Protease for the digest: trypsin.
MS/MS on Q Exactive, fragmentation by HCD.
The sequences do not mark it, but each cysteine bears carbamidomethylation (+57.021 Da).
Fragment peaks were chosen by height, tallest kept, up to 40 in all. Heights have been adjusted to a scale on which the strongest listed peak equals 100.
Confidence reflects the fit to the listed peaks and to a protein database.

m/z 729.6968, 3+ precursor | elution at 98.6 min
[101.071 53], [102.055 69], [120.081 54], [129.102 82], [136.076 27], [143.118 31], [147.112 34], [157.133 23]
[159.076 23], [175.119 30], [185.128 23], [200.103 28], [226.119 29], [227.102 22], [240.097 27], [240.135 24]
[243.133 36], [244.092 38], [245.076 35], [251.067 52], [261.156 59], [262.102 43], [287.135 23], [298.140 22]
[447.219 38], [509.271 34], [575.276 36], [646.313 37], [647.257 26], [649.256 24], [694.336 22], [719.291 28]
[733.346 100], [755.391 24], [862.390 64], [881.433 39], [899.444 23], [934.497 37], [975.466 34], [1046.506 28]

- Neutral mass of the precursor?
  Applying (m/z − 1.00728) × 3 yields 2186.069 Da.

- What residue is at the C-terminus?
  The residue is lysine (K).

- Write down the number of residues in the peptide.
  Number of residues: 22.

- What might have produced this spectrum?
  TGPATVEVGSIEALESAQADNK (99%)

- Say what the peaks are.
  imm Q = 101.071; imm E = 102.055; y1-18 = 129.102; y1 = 147.112; b2 = 159.076; int. GPA = 226.119; y2 = 261.156; int. SAQ = 287.135; y4 = 447.219; b6-18 = 509.271; y5 = 575.276; y6 = 646.313; y7 = 733.346; b8 = 755.391; y8 = 862.390; b10-18 = 881.433; b10 = 899.444; y9 = 975.466; y10 = 1046.506

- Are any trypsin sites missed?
  There are none.

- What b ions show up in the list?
  b2, b8 and b10.

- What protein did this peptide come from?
  Protein disulfide-isomerase (D9Q98_003710, A0A9D4YZ20), residues 133 to 154.

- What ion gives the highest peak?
  m/z 733.346 is labelled y7, which refers to the last 7 residues (SAQADNK), charge 1+.